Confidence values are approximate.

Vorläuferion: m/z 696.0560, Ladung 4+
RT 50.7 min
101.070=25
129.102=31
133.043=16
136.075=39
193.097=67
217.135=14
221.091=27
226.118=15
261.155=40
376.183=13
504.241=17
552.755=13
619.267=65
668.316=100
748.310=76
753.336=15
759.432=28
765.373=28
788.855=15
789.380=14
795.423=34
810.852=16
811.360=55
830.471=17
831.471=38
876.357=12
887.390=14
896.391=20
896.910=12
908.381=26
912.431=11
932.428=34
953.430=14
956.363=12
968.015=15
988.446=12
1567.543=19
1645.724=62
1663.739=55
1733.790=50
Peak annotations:
ion	m/z
y2 +NK	261.155
y3 +D	376.183
y4 +Q	504.241
y5 +D	619.267
y6 +E	748.310
y7 +Q	876.357
b7	668.316
b8 +P	765.373
b9 +F	912.431
b14++	753.336
b15++ +A	788.855
b16 +S	1663.739
b17++ +Q	896.391
b18++ +N	953.430
y1-H2O	129.102
b16-H2O	1645.724
b17-H2O++	887.390
a2	217.135
internal GAP	226.118
imm. Q	101.070
imm. C(cam)	133.043
What it could be:
- LMSHAGAPFQC[Carbamidomethyl]PHAASQNQEDQDNK (prob. 0.99)
Mods: carbamidomethylation on C11
Molecular formula: C114H173N37O41S2
Calculated monoisotopic mass: 2780.2031 Da
Precursor error: -3.0 ppm
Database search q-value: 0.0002
Protein's organism: Drosophila melanogaster
Neutral mass: 2780.195 Da

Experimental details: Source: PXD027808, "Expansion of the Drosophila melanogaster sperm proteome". Biological source: Drosophila melanogaster. The sample: strain: w1118; material: sperm from seminal vesicles; time: 7 days old; medium: cornmeal medium. Digested with trypsin. Recorded on Q Exactive.